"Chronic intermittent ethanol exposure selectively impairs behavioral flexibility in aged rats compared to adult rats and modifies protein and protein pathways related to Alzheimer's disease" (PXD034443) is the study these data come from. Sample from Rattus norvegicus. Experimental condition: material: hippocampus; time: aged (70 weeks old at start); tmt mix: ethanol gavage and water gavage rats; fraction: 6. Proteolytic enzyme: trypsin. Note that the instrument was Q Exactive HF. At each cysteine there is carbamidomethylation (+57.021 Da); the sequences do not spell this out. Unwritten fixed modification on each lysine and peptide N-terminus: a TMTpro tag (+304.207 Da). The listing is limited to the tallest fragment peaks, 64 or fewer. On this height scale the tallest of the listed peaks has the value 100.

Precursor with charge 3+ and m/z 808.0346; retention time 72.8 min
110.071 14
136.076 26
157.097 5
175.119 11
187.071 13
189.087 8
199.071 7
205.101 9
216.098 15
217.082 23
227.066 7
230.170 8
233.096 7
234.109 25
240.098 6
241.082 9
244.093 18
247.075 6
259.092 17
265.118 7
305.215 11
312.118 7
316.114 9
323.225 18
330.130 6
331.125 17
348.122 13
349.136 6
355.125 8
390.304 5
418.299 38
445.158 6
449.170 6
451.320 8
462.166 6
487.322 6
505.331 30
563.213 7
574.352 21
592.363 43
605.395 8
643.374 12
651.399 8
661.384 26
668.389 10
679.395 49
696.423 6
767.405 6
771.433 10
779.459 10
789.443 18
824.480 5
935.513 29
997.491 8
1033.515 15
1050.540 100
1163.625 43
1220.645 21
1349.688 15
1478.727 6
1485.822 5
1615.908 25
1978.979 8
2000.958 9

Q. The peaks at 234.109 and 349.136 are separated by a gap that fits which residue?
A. The residue matching the gap of 115.027 is aspartate (D), residue mass 115.027.

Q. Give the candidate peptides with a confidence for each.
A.
* LSSSQQDLGEEEAYTMDTN (99%)

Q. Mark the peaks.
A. 1050.540 -> b7 | 679.395 -> b4 | 592.363 -> b3 | 1163.625 -> b8 | 418.299 -> b1 | 505.331 -> b2 | 935.513 -> b6 | 136.076 -> imm Y | 661.384 -> b4-H2O | 234.109 -> y2 | 217.082 -> y2-NH3 | 574.352 -> b3-H2O | 1220.645 -> b9 | 244.093 -> internal-QD | 789.443 -> b5-H2O | 331.125 -> y3-H2O | 259.092 -> internal-EE | 1349.688 -> b10 | 1033.515 -> b7-NH3 | 216.098 -> y2-H2O | 348.122 -> internal-TMD | 187.071 -> internal-GE | 305.215 -> cleaved tag | 205.101 -> internal-TM-CO | 316.114 -> internal-GEE | 241.082 -> internal-EE-H2O | 651.399 -> a4 | 265.118 -> internal-YT | 233.096 -> internal-TM | 563.213 -> y5-H2O | 312.118 -> internal-EEA-H2O | 330.130 -> internal-EEA | 487.322 -> b2-H2O | 247.075 -> internal-MD | 449.170 -> internal-TMDT | 462.166 -> y4-H2O | 445.158 -> internal-GEEE | 1478.727 -> b11 | 349.136 -> y3 | 390.304 -> a1

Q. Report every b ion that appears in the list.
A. b1, b2, b3, b4, b6, b7, b8, b9, b10 and b11.

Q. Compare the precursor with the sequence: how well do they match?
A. m/z calculated: 808.0344. Resulting error: +0.2 ppm.

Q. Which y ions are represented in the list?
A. y2 and y3.

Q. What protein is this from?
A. Ubiquitin carboxyl-terminal hydrolase 4 (Usp4, B2GUZ1), residues 943 to 961 (not unique: other genes encoding it, 1).